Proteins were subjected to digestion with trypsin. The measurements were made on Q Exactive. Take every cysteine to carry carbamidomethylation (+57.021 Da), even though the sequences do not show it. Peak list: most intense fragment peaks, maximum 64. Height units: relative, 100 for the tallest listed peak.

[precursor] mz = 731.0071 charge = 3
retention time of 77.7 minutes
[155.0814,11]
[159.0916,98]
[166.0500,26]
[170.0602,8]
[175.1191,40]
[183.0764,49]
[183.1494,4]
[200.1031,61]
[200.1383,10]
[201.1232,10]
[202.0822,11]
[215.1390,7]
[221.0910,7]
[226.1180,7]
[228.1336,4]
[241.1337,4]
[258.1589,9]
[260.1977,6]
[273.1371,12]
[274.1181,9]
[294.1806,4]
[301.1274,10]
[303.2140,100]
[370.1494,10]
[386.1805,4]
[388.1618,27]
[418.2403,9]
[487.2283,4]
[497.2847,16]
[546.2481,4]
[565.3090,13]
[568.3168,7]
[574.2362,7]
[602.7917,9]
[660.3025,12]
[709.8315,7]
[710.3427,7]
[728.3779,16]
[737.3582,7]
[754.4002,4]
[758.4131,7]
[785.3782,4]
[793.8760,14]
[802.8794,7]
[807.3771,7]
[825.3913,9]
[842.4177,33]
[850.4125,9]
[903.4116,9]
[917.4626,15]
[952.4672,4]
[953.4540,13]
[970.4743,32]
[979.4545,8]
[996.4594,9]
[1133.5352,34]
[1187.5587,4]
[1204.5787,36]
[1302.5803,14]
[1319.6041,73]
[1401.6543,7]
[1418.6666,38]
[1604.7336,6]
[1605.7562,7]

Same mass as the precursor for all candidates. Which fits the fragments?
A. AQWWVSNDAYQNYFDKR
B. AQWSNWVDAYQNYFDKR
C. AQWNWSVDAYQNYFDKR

Best fit: B
Matched b and y ions per candidate: 16 for A, 20 for B and 18 for C.

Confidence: almost certain, 99%
Explained peaks: 159.0916 immonium W | 175.1191 y_1 | 183.0764 b_2-NH3 | 200.1031 b_2 | 202.0822 int. SN | 273.1371 int. NW-CO | 274.1181 int. WS | 301.1274 int. NW | 303.2140 y_2 | 370.1494 int. WSN-H2O | 386.1805 b_3 | 388.1618 int. WSN | 418.2403 y_3 | 487.2283 int. SNWV | 565.3090 y_4 | 602.7917 y_9^2 | 660.3025 y_10^2 | 709.8315 y_11^2 | 728.3779 y_5 | 793.8760 y_12-H2O^2 | 802.8794 y_12^2 | 825.3913 y_6-NH3 | 842.4177 y_6 | 903.4116 y_14^2 | 952.4672 y_7-H2O | 953.4540 y_7-NH3 | 970.4743 y_7 | 996.4594 y_15^2 | 1133.5352 y_8 | 1187.5587 y_9-NH3 | 1204.5787 y_9 | 1302.5803 y_10-NH3 | 1319.6041 y_10 | 1401.6543 y_11-NH3 | 1418.6666 y_11 | 1604.7336 y_12